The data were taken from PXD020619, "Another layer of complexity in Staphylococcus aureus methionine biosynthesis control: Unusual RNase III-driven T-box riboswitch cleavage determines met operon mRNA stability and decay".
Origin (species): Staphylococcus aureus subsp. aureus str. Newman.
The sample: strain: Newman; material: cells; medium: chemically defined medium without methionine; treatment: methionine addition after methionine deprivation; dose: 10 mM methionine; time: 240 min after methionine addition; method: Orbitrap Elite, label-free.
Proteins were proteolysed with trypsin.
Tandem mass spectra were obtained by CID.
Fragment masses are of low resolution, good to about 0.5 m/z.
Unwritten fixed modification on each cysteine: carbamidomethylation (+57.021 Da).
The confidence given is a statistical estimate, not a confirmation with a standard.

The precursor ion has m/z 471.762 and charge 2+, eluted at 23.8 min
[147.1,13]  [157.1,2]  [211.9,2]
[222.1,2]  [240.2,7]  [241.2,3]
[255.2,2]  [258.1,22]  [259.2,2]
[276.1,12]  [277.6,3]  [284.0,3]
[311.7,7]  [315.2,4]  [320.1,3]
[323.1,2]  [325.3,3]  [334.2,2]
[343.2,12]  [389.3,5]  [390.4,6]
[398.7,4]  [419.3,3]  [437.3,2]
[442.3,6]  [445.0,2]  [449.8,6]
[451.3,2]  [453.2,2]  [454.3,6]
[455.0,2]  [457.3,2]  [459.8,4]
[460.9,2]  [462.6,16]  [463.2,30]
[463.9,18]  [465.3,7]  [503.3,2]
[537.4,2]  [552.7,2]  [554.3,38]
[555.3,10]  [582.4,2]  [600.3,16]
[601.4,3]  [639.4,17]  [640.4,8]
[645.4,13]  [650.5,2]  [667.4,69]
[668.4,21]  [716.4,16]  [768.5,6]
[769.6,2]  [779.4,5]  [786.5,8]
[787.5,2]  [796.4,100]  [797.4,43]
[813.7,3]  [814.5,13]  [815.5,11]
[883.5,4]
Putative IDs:
1) RWPNIEK (confidence 99%)
Mods: none | Molecular formula: C43H67N13O11 | Share of listed intensity explained: 65% | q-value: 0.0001 | Protein match: Uncharacterized protein (NWMN_0347, A0A0H3K6W6) | Organism: Staphylococcus aureus | Precursor neutral mass: 941.509 Da | Order not shown by the fragments: P3-N4
Peak annotations:
- b6, 796.4
- b5, 667.4
- b6 iso1, 797.4
- b4, 554.3
- y2-H2O, 258.1
- b5 iso1, 668.4
- a5, 639.4
- y5, 600.3
- precursor-H2O 2+, 462.6
- y1, 147.1
- b2, 343.2
- y2, 276.1
- b4 iso1, 555.3
- y6, 786.5
- b6-NH3, 779.4
- y3, 389.3
- a2, 315.2
- b2-H2O, 325.3
- y5 iso1, 601.4
- y6 iso1, 787.5
- y5-H2O, 582.4